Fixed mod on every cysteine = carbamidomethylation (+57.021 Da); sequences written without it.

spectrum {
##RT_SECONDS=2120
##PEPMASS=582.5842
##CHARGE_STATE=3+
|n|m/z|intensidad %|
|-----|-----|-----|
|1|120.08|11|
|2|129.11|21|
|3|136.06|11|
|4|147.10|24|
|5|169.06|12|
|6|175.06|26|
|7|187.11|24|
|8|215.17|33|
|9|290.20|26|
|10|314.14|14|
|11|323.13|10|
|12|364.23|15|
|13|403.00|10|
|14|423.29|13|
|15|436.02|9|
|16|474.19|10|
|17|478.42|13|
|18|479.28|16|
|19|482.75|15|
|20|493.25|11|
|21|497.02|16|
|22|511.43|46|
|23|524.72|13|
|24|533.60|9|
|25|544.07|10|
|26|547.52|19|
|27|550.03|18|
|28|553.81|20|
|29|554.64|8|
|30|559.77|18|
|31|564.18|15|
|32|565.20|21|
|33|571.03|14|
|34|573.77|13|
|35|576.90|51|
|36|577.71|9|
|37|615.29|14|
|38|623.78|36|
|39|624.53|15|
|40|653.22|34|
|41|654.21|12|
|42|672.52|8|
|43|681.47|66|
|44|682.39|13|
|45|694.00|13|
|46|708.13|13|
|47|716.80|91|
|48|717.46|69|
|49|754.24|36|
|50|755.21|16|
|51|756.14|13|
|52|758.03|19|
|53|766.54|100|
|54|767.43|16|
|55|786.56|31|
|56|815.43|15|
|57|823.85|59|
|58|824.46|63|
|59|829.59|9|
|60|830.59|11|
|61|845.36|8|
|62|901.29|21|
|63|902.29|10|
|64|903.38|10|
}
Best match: SSGKHYGQFTCEGCK
Conf.: almost certain, 99%
Mods: only the fixed ones
Explained intensity: 33%
Bonds covered: 10 of 14
Measured neutral mass: 1744.731 Da
Residues whose order the peaks leave open: H5-G7, G13-C14
Fragment assignments: y1 +K at 147.10; y3 +GC at 364.23; y4 +E at 493.25; y5 +C at 653.22; y6 +T at 754.24; y7 +F at 901.29; y11^2+ at 694.00; y12^2+ +K at 758.03; y13^2+ +G at 786.56; b2 +SS at 175.06; b7 at 717.46; b8 +Q at 845.36; b8^2+ at 423.29; b9^2+ +F at 497.02; y1-18 at 129.11; prec-18^3+ at 576.90; imm F at 120.08; imm Y at 136.06; y5 iso1 at 654.21; y6 iso1 at 755.21; y7 iso1 at 902.29

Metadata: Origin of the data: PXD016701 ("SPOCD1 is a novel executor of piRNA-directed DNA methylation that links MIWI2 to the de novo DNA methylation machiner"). Sample species: Mus musculus. Experimental condition: material: foetal testis; time: embryonic day 16.5; genotype: wild type; treatment: benzonase; extract: anti-HA immunoprecipitation. Proteins were proteolysed with trypsin. The instrument in this experiment was Orbitrap Fusion Lumos; ions were fragmented by HCD. MS2 resolution: low (0.5 m/z tolerance).